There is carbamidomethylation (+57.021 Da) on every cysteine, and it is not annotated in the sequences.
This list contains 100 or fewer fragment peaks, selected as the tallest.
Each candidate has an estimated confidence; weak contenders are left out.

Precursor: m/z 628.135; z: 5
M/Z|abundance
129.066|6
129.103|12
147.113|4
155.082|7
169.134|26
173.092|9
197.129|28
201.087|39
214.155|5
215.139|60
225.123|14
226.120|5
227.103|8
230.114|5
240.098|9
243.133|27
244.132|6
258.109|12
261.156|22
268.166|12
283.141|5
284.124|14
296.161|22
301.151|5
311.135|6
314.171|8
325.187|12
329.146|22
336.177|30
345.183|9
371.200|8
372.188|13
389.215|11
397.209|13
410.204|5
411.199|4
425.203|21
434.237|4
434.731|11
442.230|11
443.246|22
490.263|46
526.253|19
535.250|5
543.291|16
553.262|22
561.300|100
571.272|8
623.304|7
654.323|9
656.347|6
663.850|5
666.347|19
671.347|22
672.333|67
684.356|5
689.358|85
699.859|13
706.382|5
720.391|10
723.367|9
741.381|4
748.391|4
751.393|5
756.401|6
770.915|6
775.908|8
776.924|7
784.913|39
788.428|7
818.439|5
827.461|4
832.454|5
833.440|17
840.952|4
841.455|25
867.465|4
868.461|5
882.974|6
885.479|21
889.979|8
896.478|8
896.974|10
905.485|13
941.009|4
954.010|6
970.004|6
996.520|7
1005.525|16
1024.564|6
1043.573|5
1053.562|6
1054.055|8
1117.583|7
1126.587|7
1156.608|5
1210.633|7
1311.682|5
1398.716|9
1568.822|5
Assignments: 147.113 = y1 +K, 261.156 = y2 +N, 389.215 = y3 +Q, 490.263 = y4 +T, 561.300 = y5 +A, 689.358 = y6 +Q, 345.183 = y6(2+), 788.428 = y7 +V, 885.479 = y8 +P, 443.246 = y8(2+), 818.439 = y23(3+), 243.133 = b2 +EL, 314.171 = b3 +A, 571.272 = b5 +EQ, 684.356 = b6 +L, 741.381 = b7 +G, 941.009 = b18(2+), 1005.525 = b19(2+) +E, 1126.587 = b21(2+) +LE, 751.393 = b21(3+), 129.103 = y1-18, 244.132 = y2-17, 372.188 = y3-17, 543.291 = y5-18, 671.347 = y6-18, 672.333 = y6-17, 336.177 = y6-18(2+), 867.465 = y8-18, 868.461 = y8-17, 434.237 = y8-18(2+), 434.731 = y8-17(2+), 996.520 = y9-18, 225.123 = b2-18, 296.161 = b3-18, 425.203 = b4-18, 553.262 = b5-18, 666.347 = b6-18, 723.367 = b7-18, 1053.562 = b20-17(2+), 1117.583 = b21-18(2+), 215.139 = a2, 784.913 = p(4+), 1568.822 = p(2+), 155.082 = int. PG, 169.134 = int. PV-28, 173.092 = int. AT, 197.129 = int. PV, 201.087 = int. AE, 227.103 = int. EP, 230.114 = int. TQ, 240.098 = int. EQ-18, 258.109 = int. EQ, 268.166 = int. LPG, 283.141 = int. QAT-18, 284.124 = int. PGE, 301.151 = int. QAT, 311.135 = int. AEQ-18, 325.187 = int. PVQ, 329.146 = int. AEQ, 397.209 = int. LPGE, 442.230 = int. LAEQ, 526.253 = int. PGELE, 623.304 = int. PGELEP, 1054.055 = b20-17(2+) iso1
Top candidate: ELAEQLGLSTGEKEKLPGELEPVQATQNK
Certainty: very strong
Share of listed intensity explained: 81%; Backbone bonds with an ion: 15 of 28; Source protein: Eukaryotic translation initiation factor 3 subunit G (EIF3G, O75821); Position in protein: 181-209; Species: Homo sapiens; Precursor neutral mass: 3135.639 Da; Residues the ladder does not order: E1-L2, E4-Q5, L8-G18, L20-E21

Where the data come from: The analysed material came from Homo sapiens. The protease used was trypsin. Fragmentation mode: HCD.